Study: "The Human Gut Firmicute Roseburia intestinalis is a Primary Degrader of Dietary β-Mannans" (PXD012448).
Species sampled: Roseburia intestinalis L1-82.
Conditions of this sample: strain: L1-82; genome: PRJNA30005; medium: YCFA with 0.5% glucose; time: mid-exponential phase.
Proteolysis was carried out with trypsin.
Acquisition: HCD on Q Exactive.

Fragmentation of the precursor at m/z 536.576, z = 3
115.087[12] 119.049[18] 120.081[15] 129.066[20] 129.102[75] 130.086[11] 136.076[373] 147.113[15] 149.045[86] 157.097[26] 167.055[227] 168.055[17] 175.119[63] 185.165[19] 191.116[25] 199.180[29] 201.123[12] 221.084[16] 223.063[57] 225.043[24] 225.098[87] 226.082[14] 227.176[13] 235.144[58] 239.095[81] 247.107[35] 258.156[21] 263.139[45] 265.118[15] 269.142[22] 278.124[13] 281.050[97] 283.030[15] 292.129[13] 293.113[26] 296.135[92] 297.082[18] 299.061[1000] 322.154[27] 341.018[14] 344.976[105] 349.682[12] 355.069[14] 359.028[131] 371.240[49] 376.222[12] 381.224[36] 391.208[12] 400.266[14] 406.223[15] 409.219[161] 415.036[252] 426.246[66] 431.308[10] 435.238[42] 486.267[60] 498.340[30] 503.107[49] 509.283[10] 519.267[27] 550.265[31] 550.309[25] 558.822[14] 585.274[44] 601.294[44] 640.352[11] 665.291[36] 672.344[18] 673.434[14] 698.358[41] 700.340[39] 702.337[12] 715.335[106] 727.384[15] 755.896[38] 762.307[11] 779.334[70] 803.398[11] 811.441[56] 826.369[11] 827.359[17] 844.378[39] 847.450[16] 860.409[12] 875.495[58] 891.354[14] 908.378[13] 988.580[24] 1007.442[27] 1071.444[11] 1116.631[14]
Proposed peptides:
* HSAIQYENDDIM[+15.9949]R - 99%
Modifications: oxidation on M12
Formula: C66H102N20O25S
Theoretical neutral mass: 1606.7046 Da
Cleavages seen: 11 of 12
Observed mass: 1606.706 Da
Annotated peaks:
136.076 → imm. Y
175.119 → y1
225.098 → b2
258.156 → y2-CH4SO
269.142 → b5++
278.124 → b3-H2O
296.135 → b3
322.154 → y2
371.240 → y3-CH4SO
381.224 → a4
391.208 → b4-H2O
409.219 → b4
435.238 → y3
486.267 → y4-CH4SO
519.267 → b5-H2O
550.265 → y4
601.294 → y5-CH4SO
665.291 → y5
672.344 → a6
700.340 → b6
715.335 → y6-CH4SO
762.307 → y6-NH3
779.334 → y6
844.378 → y7-CH4SO
891.354 → y7-NH3
908.378 → y7
1007.442 → y8-CH4SO
1071.444 → y8
Probably co-isolated: YVIIGHSER, charge 2, m/z 537.29; its peaks: b2 263.139, b3 376.222, y5 585.274, y6 698.358, y7 811.441